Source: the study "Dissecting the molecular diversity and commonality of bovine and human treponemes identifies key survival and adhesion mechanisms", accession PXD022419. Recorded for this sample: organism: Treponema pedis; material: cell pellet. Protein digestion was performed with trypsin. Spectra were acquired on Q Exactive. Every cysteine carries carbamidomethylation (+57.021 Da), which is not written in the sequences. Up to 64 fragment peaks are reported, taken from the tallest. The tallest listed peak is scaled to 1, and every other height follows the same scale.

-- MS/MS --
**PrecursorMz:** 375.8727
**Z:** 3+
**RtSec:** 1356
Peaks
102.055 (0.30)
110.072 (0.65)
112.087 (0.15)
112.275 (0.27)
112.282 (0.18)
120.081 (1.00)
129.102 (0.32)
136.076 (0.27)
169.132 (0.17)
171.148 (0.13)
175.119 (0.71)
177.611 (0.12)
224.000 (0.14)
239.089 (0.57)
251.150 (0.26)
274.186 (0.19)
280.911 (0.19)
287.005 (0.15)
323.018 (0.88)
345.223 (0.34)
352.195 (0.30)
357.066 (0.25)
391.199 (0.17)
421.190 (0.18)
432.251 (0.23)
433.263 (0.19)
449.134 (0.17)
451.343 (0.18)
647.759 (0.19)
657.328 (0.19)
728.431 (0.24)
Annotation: 175.119 [y1], 110.072 [imm H], 345.223 [y3], 102.055 [imm E], 352.195 [b3], 251.150 [b2], 432.251 [y4], 274.186 [y2], 657.328 [y7-H2O], 433.263 [b4-H2O], 391.199 [b8 2+], 112.087 [imm R-NH3]
Interpretation: IHTVEGGSAVR, near certain
Molecular formula: C47H80N16O16
Monoisotopic mass: 1124.5938 Da
Explained intensity: 40%
Bond coverage: 6 of 10
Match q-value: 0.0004
Order taken from the database: I1-H2, V4-G7